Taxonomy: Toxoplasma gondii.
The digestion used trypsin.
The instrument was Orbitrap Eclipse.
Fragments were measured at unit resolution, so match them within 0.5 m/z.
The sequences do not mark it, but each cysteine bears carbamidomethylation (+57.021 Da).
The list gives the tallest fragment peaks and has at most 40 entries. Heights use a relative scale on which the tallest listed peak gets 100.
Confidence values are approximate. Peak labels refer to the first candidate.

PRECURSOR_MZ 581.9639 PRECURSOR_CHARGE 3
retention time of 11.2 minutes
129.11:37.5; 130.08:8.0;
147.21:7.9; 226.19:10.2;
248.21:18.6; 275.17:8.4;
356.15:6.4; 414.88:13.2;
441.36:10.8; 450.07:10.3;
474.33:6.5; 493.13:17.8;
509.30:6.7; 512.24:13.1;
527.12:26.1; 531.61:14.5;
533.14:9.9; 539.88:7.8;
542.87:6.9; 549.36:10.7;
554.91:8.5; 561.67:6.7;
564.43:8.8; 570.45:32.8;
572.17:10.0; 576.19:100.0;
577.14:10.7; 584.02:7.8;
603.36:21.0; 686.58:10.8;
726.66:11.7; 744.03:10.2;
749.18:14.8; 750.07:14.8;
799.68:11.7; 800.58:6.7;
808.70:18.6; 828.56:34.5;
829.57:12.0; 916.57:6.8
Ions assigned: 147.21 y1 +K, 248.21 y2 +T, 603.36 y5 +PEE, 828.56 y7 +PK, 414.88 y7(2+), 686.58 y12(2+), 744.03 y13(2+) +D, 808.70 y14(2+) +E, 916.57 b8, 749.18 b13(2+), 129.11 y1-18, 356.15 b3-17, 799.68 b14(2+) or y14-18(2+), 576.19 prec-18(3+), 829.57 y7 13C
Leading candidate: KEDKENATPKPEETK, almost certain
Modifications: none | Explained intensity: 53% | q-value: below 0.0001 | Observed mass: 1742.870 Da